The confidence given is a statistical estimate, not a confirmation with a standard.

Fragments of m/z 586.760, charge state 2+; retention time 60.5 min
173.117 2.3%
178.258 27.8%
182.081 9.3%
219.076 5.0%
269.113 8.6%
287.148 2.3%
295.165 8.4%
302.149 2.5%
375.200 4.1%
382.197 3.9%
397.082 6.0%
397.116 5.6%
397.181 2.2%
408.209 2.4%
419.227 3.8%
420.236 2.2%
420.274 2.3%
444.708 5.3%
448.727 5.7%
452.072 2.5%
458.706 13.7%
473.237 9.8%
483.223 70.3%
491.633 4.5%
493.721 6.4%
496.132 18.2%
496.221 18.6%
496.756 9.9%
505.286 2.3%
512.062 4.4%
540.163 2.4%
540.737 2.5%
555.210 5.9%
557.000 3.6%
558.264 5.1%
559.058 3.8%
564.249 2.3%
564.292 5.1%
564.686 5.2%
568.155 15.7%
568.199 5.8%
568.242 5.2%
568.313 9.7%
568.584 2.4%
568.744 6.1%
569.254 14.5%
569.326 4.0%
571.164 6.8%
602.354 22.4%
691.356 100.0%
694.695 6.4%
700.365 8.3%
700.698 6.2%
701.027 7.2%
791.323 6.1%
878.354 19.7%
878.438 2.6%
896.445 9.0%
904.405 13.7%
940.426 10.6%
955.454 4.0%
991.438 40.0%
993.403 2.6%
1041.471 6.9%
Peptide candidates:
- QEEQEFLSY (prob. 0.45)
- GDNDIFESLY (prob. 0.10)
Identified fragments (best match): 182.08 y1, 269.11 y2, 382.20 y3, 791.32 b6, 904.41 b7, 991.44 b8

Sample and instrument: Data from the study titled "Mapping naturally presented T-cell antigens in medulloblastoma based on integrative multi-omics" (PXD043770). The sample analysed here came from Homo sapiens. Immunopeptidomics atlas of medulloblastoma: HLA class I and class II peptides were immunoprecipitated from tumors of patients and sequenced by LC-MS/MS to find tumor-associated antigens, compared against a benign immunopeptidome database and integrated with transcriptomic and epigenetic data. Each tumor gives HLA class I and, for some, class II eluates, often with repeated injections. Protease digestion: not performed. Instrument and fragmentation method: Orbitrap Fusion Lumos, CID.